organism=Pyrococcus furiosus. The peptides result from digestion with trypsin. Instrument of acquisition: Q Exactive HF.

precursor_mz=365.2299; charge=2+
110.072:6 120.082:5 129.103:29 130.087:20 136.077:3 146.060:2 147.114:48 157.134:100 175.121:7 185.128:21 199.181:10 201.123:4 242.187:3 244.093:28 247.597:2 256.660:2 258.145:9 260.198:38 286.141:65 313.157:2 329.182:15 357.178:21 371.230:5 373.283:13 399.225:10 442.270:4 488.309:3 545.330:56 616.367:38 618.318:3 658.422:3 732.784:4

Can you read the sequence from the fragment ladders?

The precursor is at m/z 365.2299, its charge is 2+, and its neutral mass is 728.445 Da.

Stepping through the y ions from the C-terminus, beginning from water plus a proton (19.018):
y1 147.114: +128.096 = K
y2 260.198: +113.084 = L/I
y3 373.283: +113.085 = L/I
y4 488.309: +115.026 = D
y5 545.330: +57.021 = G
y6 616.367: +71.037 = A
Beyond the last y ion, up to the whole peptide (MH+): 113.09 = L/I

b ladder (N-terminus first), start = proton (1.007):
b2 185.128: +184.121 = possibly A + L/I (order not shown)
b4 357.178: +172.050 = possibly D + G (order not shown)
From: last b ion; to: whole peptide (MH+ - H2O); difference: 354.26 = an unassigned stretch

The matched peptide reads LAGDLLK and has a calculated mass of 728.443 Da. The steps do not tell L from I, so the letters chosen there are not shown by the ladders.

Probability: 99%
Annotated peaks: a2 at 157.13, int. GDL at 286.14, y5 at 545.33, y1 at 147.11, y6 at 616.37, y2 at 260.20, y1-H2O at 129.10, int. AGD at 244.09, b4 at 357.18, b2 at 185.13, y1-NH3 at 130.09, a4 at 329.18, y3 at 373.28, int. GDLL at 399.23, y4 at 488.31, y2-H2O at 242.19